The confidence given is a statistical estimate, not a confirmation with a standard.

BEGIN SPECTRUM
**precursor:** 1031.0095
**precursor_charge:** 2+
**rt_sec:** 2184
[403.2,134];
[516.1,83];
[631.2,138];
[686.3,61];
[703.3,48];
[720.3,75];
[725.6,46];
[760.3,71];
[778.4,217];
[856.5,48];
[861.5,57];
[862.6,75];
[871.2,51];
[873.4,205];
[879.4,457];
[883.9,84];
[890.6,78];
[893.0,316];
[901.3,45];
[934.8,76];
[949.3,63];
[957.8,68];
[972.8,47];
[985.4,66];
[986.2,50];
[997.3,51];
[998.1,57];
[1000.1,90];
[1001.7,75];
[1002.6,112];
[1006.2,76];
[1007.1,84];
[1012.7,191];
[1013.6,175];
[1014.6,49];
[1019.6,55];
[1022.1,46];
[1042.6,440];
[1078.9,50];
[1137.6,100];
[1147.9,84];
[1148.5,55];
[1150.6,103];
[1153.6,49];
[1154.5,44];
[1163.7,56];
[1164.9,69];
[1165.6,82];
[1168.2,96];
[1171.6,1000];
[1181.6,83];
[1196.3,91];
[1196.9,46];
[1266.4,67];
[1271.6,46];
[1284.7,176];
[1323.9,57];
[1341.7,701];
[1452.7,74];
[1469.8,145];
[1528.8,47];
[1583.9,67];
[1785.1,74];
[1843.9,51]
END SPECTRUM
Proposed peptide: YISNNQGIEYTFDIANAK (confident, 99%)
Modifications: none | Calculated monoisotopic mass: 2059.9851 Da | Error: +9.4 ppm | Protein: Putative adhesin like-protein P146 (MHJ_0663, Q4A925) | Protein's organism: Mesomycoplasma hyopneumoniae | Order not fixed by the main ion series: Y1-I2, S3-N4, A15-N16, A17-K18
Fragment matches: y4+ (403.2); y5+ (516.1); y6+ (631.2); y7+ (778.4); y8+ (879.4); y9+ (1042.6); y10+ (1171.6); y11+ (1284.7); y12+ (1341.7); y13+ (1469.8); y14+ (1583.9); y16++ (893.0); b6+ (720.3); b8+ (890.6); b9+ (1019.6); b16+ (1843.9); y8-H2O+ (861.5); y10-H2O+ (1153.6); y13-NH3+ (1452.7); y16-H2O++ (883.9); b6-NH3+ (703.3); b7-NH3+ (760.3); b8-NH3+ (873.4); b9-NH3+ (1002.6); b10-NH3+ (1165.6); b13-NH3+ (1528.8); p-H2O++ (1022.1)

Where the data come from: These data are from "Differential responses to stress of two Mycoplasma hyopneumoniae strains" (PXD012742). Species listed for the study: Mesomycoplasma hyopneumoniae J and Mesomycoplasma hyopneumoniae 7448. Recorded for this sample: strain: 7448; treatment: control (no stress). Proteolysis was carried out with trypsin. Instrument: LTQ Orbitrap Elite, CID. Expect fragment mass errors of up to 0.5 m/z.